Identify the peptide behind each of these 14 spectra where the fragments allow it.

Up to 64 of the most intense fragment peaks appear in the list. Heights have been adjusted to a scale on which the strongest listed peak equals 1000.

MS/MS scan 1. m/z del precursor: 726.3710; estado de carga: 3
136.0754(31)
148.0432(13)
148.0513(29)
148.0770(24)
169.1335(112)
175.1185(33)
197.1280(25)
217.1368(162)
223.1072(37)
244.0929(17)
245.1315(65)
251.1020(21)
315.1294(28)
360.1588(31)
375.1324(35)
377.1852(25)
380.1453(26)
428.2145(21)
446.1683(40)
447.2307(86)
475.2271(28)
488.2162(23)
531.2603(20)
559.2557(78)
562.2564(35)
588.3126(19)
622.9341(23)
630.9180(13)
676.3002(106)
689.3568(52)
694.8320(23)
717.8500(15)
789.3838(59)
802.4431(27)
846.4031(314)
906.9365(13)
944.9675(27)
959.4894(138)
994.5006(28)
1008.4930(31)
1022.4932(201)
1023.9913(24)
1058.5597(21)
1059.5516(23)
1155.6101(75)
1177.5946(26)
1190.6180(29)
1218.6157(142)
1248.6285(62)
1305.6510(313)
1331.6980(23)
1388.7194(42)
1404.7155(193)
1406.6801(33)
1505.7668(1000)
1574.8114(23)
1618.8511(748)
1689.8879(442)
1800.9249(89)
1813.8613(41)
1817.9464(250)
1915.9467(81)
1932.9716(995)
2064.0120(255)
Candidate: unassigned

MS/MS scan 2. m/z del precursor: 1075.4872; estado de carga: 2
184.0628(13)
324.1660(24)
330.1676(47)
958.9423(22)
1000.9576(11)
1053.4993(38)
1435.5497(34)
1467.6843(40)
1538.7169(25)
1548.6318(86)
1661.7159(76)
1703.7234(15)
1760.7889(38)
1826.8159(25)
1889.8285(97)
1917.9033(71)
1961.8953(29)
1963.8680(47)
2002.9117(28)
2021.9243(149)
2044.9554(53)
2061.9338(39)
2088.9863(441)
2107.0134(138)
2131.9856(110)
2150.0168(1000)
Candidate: SVHC[+57.0215]QAGDTVGEGDLLVELE and a sodium ion in place of a proton (+21.982 Da), position not fixed by the fragments
Estimated confidence: highly likely, 90%
Assigned peaks:
y14: 1467.6843
y15: 1538.7169
y17: 1826.8159
y18: 1963.8680
b3: 324.1660
b14: 1435.5497
b15: 1548.6318
b16: 1661.7159
b17: 1760.7889
b18: 1889.8285
b19: 2002.9117

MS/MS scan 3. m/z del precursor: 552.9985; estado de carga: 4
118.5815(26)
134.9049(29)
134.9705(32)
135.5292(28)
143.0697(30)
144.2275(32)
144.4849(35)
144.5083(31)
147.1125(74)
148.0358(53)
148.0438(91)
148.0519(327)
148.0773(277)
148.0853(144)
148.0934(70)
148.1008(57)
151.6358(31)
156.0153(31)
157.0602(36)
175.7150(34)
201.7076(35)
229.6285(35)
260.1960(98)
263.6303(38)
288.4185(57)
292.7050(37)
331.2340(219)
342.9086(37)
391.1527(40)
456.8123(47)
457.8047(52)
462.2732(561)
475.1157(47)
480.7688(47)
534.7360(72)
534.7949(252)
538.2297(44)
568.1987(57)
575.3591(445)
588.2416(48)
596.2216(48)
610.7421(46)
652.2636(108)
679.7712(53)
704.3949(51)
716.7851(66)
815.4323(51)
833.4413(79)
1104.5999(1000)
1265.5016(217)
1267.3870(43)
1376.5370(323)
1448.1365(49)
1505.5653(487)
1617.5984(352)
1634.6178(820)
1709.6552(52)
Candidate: SDLEMQYETLQEELMALK with a calcium ion in place of two protons (+37.947 Da); the site is not settled
Estimated confidence: about even, 40%
Other possibilities: something unlisted - about even, 60%
Assigned peaks:
y1: 147.1125
y2: 260.1960
y3: 331.2340
y4: 462.2732
y5: 575.3591
y6: 704.3949
y7: 833.4413
b11: 1376.5370
b12: 1505.5653
b13: 1634.6178
y7-H2O: 815.4323
b13-NH3: 1617.5984

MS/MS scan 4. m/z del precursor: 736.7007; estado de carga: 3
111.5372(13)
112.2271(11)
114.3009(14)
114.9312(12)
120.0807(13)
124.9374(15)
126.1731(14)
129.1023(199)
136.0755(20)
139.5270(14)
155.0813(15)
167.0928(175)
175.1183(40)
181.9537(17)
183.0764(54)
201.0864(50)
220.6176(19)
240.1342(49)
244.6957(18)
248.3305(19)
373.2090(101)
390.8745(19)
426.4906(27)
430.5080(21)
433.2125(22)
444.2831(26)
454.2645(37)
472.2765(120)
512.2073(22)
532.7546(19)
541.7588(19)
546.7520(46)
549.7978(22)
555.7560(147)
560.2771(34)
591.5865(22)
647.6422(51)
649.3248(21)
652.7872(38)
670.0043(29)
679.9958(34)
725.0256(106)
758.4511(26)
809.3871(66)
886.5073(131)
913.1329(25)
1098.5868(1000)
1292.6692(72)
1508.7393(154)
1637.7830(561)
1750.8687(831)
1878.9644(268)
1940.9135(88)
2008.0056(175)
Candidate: EAEKLESEH[+57.0215]PDQAQAILSR
Estimated confidence: more likely than not, 70%
Other possibilities: something unlisted - less likely, 30%
Assigned peaks:
y1: 175.1183
y7: 758.4511
y8: 886.5073
y10: 1098.5868
y10(2+): 549.7978
y11: 1292.6692
y13: 1508.7393
y14: 1637.7830
y15: 1750.8687
y16: 1878.9644
y17: 2008.0056
y17(3+): 670.0043
b2: 201.0864
b9(2+): 555.7560
b2-H2O: 183.0764
b9-H2O(2+): 546.7520
b11-H2O(2+): 652.7872

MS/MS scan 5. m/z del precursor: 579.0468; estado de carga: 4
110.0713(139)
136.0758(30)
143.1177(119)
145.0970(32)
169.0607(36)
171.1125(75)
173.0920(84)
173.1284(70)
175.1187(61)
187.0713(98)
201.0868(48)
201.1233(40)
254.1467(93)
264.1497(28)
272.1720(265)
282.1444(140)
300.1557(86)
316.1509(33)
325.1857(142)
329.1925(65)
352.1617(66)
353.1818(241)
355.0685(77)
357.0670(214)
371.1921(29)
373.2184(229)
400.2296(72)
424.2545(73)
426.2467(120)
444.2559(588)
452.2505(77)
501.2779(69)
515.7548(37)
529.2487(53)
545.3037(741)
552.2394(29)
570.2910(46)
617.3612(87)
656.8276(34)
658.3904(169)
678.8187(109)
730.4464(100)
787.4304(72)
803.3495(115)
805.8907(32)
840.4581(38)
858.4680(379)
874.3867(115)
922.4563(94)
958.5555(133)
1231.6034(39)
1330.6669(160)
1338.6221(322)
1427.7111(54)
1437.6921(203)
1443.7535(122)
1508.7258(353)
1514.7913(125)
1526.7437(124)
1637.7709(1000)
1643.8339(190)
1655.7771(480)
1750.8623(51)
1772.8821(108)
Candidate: EGLAVAEEALVDHVAELTATPR and a sodium ion in place of a proton (+21.982 Da), position not fixed by the fragments
Estimated confidence: highly likely, 90%
Assigned peaks:
y1: 175.1187
y2: 272.1720
y3: 373.2184
y4: 444.2559
y5: 545.3037
y6: 658.3904
y7: 787.4304
y8: 858.4680
y11: 1231.6034
y12: 1330.6669
y13: 1443.7535
y14: 1514.7913
y15: 1643.8339
y16: 1772.8821
y17(2+): 922.4563
b2: 187.0713
b3: 300.1557
b4: 371.1921
b13(2+): 678.8187
b15: 1526.7437
b16: 1655.7771
y4-H2O: 426.2467
y5-H2O(2+): 264.1497
y8-H2O: 840.4581
y12-H2O(2+): 656.8276
b2-H2O: 169.0607
b3-H2O: 282.1444
b4-H2O: 353.1818
b5-H2O: 452.2505
b13-H2O: 1338.6221
b14-H2O: 1437.6921
b15-H2O: 1508.7258
b16-H2O: 1637.7709
b17-H2O: 1750.8623
GL-CO internal: 143.1177
TA-CO internal: 145.0970
GL internal: 171.1125
TA internal: 173.0920
AE internal: 201.0868
immonium H: 110.0713

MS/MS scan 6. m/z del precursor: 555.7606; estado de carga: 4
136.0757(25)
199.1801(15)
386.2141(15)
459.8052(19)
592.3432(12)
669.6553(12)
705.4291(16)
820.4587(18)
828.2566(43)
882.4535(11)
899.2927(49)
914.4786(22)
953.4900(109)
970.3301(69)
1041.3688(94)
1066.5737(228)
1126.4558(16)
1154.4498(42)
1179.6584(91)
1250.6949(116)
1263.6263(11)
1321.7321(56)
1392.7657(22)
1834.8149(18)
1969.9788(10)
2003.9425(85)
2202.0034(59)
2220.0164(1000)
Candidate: SESEVEEAAAIIAQRPDNPR with a calcium ion in place of two protons (+37.947 Da) (unlocalised)
Estimated confidence: about even, 40%
Other possibilities: something unlisted - about even, 60%
Assigned peaks:
y3: 386.2141
y7: 882.4535
y8: 953.4900
y9: 1066.5737
y10: 1179.6584
y11: 1250.6949
y12: 1321.7321
y13: 1392.7657
y18: 2003.9425
b7: 828.2566
b8: 899.2927
b9: 970.3301
b10: 1041.3688
b11: 1154.4498
b17: 1834.8149
a11: 1126.4558
prec: 2220.0164

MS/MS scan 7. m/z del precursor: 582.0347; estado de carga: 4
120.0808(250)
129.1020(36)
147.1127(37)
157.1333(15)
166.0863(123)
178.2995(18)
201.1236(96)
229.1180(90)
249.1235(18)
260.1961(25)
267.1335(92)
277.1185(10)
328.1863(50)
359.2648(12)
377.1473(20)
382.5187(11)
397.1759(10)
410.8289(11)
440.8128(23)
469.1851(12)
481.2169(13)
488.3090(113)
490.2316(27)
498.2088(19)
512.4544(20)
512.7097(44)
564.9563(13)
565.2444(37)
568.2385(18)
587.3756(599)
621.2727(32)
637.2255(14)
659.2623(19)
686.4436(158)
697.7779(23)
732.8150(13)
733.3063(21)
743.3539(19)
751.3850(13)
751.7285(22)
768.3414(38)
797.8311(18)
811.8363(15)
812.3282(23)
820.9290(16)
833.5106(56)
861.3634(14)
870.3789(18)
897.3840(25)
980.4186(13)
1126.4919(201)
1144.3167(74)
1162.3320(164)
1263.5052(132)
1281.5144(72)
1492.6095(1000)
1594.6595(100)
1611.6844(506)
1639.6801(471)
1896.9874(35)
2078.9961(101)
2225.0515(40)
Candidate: VEEQEPELTSTPNFVVEVIK with a calcium ion in place of two protons (+37.947 Da); the site is not settled
Estimated confidence: about even, 40%
Other possibilities: something unlisted - about even, 60%
Assigned peaks:
y1: 147.1127
y2: 260.1961
y3: 359.2648
y4: 488.3090
y5: 587.3756
y6: 686.4436
y7: 833.5106
b2: 229.1180
b11: 1281.5144
b13: 1492.6095
b14: 1639.6801
y1-H2O: 129.1020
y18-H2O: 2078.9961
b11-H2O: 1263.5052
a2: 201.1236
a14: 1611.6844
VVE internal: 328.1863
immonium F: 120.0808

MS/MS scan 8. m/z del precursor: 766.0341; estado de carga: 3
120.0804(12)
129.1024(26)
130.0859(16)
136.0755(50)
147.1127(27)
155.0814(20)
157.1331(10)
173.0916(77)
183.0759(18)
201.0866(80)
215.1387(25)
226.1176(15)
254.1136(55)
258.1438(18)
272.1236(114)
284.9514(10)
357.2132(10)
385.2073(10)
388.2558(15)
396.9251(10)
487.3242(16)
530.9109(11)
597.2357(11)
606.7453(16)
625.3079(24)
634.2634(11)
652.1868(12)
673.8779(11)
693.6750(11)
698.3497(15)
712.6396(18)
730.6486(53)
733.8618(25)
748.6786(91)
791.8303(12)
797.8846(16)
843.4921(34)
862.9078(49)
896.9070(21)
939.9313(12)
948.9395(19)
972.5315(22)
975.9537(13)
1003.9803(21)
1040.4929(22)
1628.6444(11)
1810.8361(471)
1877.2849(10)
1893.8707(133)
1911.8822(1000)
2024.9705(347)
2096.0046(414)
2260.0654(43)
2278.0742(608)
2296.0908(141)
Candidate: EAALTSEEVGADLEQVEVLQK with a calcium ion in place of two protons (+37.947 Da) (unlocalised)
Estimated confidence: highly likely, 90%
Assigned peaks:
y1: 147.1127
y3: 388.2558
y4: 487.3242
y7: 843.4921
y8: 972.5315
y14(2+): 797.8846
y16: 1810.8361
y17: 1911.8822
y18: 2024.9705
y19: 2096.0046
b2: 201.0866
b3: 272.1236
b4: 385.2073
y1-H2O: 129.1024
y1-NH3: 130.0859
y2-NH3: 258.1438
y17-H2O: 1893.8707
y18-H2O(2+): 1003.9803
b2-H2O: 183.0759
b3-H2O: 254.1136
a2: 173.0916
a4: 357.2132
prec: 2296.0908
LT internal: 215.1387

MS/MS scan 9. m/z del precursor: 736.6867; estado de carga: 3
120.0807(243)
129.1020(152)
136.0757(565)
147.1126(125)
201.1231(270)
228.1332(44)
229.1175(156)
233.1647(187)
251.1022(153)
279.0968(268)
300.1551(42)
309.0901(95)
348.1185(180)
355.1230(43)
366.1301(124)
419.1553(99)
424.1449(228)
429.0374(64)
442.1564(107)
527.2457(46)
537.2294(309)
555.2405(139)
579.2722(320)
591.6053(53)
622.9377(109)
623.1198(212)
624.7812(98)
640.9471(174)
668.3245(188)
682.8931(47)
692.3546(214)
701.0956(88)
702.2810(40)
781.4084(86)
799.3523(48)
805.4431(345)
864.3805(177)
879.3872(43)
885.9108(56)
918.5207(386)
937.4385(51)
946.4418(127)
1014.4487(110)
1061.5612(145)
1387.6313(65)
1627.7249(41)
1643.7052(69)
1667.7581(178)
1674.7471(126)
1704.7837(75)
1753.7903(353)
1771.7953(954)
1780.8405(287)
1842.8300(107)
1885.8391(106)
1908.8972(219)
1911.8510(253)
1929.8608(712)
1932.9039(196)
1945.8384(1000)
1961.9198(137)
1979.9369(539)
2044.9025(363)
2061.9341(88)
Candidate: unassigned

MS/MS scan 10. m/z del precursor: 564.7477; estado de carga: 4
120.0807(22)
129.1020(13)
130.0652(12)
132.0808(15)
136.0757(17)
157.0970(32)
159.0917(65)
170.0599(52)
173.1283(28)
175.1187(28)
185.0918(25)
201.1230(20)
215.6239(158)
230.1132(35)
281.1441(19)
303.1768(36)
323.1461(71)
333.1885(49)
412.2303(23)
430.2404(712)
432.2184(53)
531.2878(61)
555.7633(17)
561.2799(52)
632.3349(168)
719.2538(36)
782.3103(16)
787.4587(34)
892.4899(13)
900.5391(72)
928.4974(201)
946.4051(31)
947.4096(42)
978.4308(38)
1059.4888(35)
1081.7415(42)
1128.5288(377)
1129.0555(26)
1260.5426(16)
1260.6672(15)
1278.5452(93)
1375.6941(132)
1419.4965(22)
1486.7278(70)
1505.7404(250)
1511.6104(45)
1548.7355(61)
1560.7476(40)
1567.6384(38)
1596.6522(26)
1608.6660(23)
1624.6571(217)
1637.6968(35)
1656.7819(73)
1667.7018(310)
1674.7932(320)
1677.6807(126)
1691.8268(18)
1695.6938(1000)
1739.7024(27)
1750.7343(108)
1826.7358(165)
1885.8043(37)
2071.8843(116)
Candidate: SPWSNKYDPPLEDGAMPSAR plus a calcium ion in place of two protons (+37.947 Da), site not determined
Estimated confidence: about even, 40%
Other possibilities: something unlisted - about even, 60%
Assigned peaks:
y1: 175.1187
y3: 333.1885
y4: 430.2404
y4(2+): 215.6239
y5: 561.2799
y5(2+): 281.1441
y12: 1278.5452
y17: 1885.8043
y18: 2071.8843
b2: 185.0918
b8: 978.4308
b13: 1567.6384
b14: 1624.6571
b15: 1695.6938
b16: 1826.7358
y4-H2O: 412.2303
y12-H2O: 1260.5426
y15-NH3: 1667.7018
b15-H2O: 1677.6807
a2: 157.0970
immonium Y: 136.0757
immonium W: 159.0917

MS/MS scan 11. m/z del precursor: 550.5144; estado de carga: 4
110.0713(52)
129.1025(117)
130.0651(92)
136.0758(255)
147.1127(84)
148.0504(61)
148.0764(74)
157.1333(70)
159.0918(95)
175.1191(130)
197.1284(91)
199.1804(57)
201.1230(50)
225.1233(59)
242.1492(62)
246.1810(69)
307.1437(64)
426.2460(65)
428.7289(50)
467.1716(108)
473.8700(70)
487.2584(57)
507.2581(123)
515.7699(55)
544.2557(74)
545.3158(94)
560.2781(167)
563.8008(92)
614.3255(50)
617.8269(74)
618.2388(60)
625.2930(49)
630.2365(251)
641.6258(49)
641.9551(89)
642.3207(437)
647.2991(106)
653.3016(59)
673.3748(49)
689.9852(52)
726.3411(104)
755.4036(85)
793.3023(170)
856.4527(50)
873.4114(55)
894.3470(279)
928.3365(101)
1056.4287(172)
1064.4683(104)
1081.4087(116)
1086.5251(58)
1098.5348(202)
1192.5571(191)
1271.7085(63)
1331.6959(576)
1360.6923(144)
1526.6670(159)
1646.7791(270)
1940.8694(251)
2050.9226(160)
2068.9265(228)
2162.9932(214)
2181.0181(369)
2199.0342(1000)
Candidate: LQQEFEDKLEVEQQNKR with a calcium ion in place of two protons (+37.947 Da); the site is not settled
Estimated confidence: about even, 40%
Other possibilities: something unlisted - about even, 60%
Assigned peaks:
y1: 175.1191
y4: 545.3158
y5: 673.3748
y8(2+): 515.7699
y10: 1271.7085
y15(3+): 653.3016
b2: 242.1492
b7: 928.3365
b8: 1056.4287
b12: 1526.6670
y8-NH3(2+): 507.2581
y9-NH3(2+): 563.8008
y15-NH3: 1940.8694
y16-NH3: 2068.9265
b2-NH3: 225.1233
prec: 2199.0342

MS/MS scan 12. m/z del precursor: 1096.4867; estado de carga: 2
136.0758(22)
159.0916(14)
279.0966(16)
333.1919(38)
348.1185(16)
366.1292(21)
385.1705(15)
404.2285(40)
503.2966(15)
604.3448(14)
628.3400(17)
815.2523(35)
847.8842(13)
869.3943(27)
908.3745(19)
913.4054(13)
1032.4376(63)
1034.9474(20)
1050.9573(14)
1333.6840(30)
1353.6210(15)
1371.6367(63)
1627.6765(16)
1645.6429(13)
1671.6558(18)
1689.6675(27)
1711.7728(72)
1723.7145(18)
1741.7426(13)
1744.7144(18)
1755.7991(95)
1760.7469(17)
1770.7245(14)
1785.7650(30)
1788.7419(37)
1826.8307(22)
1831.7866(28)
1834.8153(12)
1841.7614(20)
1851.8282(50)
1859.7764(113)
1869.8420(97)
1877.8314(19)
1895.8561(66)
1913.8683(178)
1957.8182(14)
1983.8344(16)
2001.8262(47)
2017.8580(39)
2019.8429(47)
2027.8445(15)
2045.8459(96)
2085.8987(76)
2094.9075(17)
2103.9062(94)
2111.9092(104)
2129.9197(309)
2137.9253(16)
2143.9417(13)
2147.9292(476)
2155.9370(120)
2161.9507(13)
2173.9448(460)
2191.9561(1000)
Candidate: YDSAPATDGSGTALGWTVAWK with a potassium ion in place of a proton (+37.956 Da); the site is not settled
Estimated confidence: about even, 40%
Other possibilities: something unlisted - about even, 60%
Assigned peaks:
y2: 333.1919
y3: 404.2285
y4: 503.2966
y5: 604.3448
y13: 1333.6840
y17: 1755.7991
y18: 1826.8307
y19: 1913.8683
b2: 279.0966
b3: 366.1292
b17: 1689.6675
b18: 1788.7419
b19: 1859.7764
b20: 2045.8459
y17-H2O(2+): 869.3943
y19-H2O: 1895.8561
b3-H2O: 348.1185
b17-H2O: 1671.6558
b18-H2O: 1770.7245
b19-H2O: 1841.7614
b20-H2O: 2027.8445
a18: 1760.7469
a19: 1831.7866
a20: 2017.8580
prec: 2191.9561
immonium Y: 136.0758
immonium W: 159.0916

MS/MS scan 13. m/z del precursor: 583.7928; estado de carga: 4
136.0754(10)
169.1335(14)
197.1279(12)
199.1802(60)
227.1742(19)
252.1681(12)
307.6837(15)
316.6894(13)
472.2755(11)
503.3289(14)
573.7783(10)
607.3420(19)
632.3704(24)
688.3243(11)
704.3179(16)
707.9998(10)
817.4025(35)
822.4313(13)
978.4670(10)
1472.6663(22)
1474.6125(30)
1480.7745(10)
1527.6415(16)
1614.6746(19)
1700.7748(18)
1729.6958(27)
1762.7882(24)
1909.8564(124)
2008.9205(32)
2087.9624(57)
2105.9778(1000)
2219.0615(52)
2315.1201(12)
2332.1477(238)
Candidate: ILPVFDEPPNPTNVEESLKR with a calcium ion in place of two protons (+37.947 Da) (unlocalised)
Estimated confidence: about even, 40%
Other possibilities: something unlisted - about even, 60%
Assigned peaks:
y4: 503.3289
y4(2+): 252.1681
y5: 632.3704
y5(2+): 316.6894
y13: 1480.7745
y15: 1762.7882
y16: 1909.8564
y17: 2008.9205
y18: 2105.9778
y19: 2219.0615
b2: 227.1742
b13: 1472.6663
b15: 1700.7748
y5-H2O(2+): 307.6837
y18-H2O: 2087.9624
a2: 199.1802
prec: 2332.1477
PV-CO internal: 169.1335
PV internal: 197.1279

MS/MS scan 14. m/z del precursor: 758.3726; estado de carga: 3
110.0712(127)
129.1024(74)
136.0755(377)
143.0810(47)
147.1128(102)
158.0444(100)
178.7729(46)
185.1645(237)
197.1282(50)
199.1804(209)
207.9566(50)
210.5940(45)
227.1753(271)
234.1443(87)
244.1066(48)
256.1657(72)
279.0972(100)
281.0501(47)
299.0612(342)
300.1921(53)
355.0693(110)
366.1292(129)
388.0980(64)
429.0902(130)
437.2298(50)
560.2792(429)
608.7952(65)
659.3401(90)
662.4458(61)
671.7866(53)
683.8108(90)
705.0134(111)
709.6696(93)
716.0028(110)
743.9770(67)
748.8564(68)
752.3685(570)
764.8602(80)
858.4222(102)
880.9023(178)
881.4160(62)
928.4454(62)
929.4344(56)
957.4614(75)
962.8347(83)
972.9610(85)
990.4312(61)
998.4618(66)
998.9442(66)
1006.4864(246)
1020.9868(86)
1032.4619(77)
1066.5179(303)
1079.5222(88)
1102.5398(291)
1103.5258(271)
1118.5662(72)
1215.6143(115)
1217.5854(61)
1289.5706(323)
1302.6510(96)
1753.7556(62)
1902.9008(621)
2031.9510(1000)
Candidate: AAVSALLEQHGLQGDVAFGHSK and a potassium ion in place of a proton (+37.956 Da), position not fixed by the fragments
Estimated confidence: about even, 40%
Other possibilities: something unlisted - about even, 60%
Assigned peaks:
y1: 147.1128
y2: 234.1443
y12: 1215.6143
y16(2+): 880.9023
y18(2+): 972.9610
y19: 2031.9510
b2: 143.0810
b15(2+): 764.8602
b19: 1902.9008
y1-H2O: 129.1024
y17-H2O(2+): 928.4454
prec-H2O(3+): 752.3685
immonium H: 110.0712

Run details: The sample was sourced from Homo sapiens. Digestion: trypsin. MS/MS acquired on Orbitrap Fusion Lumos. Note that fragments of known charge are reported as if singly charged.